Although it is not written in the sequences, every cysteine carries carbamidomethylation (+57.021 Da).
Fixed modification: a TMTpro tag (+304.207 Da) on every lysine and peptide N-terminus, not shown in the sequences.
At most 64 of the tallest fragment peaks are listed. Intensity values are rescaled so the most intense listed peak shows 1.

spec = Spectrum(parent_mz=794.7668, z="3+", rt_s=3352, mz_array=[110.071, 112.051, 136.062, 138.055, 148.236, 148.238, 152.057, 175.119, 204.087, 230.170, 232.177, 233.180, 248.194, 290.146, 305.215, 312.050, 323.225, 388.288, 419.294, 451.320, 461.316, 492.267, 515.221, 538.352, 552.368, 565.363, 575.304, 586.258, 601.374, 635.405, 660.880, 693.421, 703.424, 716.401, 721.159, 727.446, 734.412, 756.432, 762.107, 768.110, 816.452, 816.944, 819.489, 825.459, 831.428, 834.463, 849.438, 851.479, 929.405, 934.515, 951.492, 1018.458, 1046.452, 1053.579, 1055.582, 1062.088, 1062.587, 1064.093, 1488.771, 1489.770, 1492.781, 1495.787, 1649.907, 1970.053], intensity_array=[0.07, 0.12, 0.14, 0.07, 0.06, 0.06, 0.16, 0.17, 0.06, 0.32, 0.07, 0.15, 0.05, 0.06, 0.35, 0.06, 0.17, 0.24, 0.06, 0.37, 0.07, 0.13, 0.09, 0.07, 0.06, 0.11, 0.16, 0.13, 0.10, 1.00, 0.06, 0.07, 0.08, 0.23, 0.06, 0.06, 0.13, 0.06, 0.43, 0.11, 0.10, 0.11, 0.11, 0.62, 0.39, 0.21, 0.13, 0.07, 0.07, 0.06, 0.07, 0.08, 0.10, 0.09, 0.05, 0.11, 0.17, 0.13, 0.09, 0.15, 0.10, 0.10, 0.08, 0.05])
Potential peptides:
- RAS[Phospho]DDGKLTDPSK (high)
Elemental formula: C80[13C]21H172N21[15N]6O35P; Calculated monoisotopic mass: 2381.2773 Da; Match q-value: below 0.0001; Protein match: RAF proto-oncogene serine/threonine-protein kinase (RAF1, P04049); Location: 41-53; Protein's organism: Homo sapiens; Measured neutral mass: 2381.279 Da; Order not shown by the fragments: A2-D5, G6-L8, T9-D10
Peak labels:
- 305.22: tag ion
- 451.32: y1
- 461.32: b1
- 538.35: y2
- 601.37: b3-H3PO4
- 635.41: y3
- 660.88: b7-H3PO4^2
- 716.40: b4-H3PO4
- 727.45: y8^2
- 762.11: prec-H3PO4^3
- 825.46: b10-H3PO4^2
- 831.43: b5-H3PO4
- 851.48: y5
- 929.41: b5
- 1649.91: b10-H3PO4

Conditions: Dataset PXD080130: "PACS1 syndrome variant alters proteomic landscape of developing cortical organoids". Source organism: Homo sapiens. Sample conditions: material: cortical organoids. Protease used: trypsin. Mass spectrometer Orbitrap Fusion Lumos, fragmentation HCD.